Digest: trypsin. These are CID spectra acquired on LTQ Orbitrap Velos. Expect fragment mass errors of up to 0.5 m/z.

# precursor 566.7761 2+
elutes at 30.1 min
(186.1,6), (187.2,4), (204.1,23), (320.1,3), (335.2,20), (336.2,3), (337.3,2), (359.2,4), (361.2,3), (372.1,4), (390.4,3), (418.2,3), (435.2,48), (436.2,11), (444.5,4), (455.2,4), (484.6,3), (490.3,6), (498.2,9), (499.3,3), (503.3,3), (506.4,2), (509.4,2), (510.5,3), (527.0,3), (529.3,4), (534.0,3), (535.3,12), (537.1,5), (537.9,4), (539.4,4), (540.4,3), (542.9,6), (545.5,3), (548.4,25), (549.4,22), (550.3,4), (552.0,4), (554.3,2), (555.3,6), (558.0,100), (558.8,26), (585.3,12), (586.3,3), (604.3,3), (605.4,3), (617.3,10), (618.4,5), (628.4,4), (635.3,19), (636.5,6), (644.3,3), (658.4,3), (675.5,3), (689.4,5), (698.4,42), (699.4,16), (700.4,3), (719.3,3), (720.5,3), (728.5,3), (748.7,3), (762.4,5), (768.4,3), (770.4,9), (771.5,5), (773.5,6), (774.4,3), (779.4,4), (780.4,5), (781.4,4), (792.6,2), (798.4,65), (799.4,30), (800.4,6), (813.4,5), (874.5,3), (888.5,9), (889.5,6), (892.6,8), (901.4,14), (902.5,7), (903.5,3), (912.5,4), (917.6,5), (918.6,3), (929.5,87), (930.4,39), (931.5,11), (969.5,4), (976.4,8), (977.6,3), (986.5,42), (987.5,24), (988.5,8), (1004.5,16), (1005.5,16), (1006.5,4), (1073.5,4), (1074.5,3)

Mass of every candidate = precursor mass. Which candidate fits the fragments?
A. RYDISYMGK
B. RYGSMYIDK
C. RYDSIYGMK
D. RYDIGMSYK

It is A, RYDISYMGK. Ion types: b and y; matched: 14 for A, 7 for B, 10 for C and 9 for D.

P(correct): 0.99
Peak labels: 204.1 -> y2; 320.1 -> b2; 335.2 -> y3; 418.2 -> b3-NH3; 435.2 -> b3; 436.2 -> b3 iso1; 498.2 -> y4; 499.3 -> y4 iso1; 548.4 -> b4; 558.0 -> p-H2O²⁺; 585.3 -> y5; 586.3 -> y5 iso1; 617.3 -> b5-H2O; 635.3 -> b5; 636.5 -> b5 iso1; 698.4 -> y6; 699.4 -> y6 iso1; 770.4 -> a6; 780.4 -> b6-H2O; 798.4 -> b6; 799.4 -> b6 iso1; 813.4 -> y7; 901.4 -> a7; 912.5 -> b7-NH3; 929.5 -> b7; 930.4 -> b7 iso1; 969.5 -> b8-NH3; 976.4 -> y8; 986.5 -> b8; 987.5 -> b8 iso1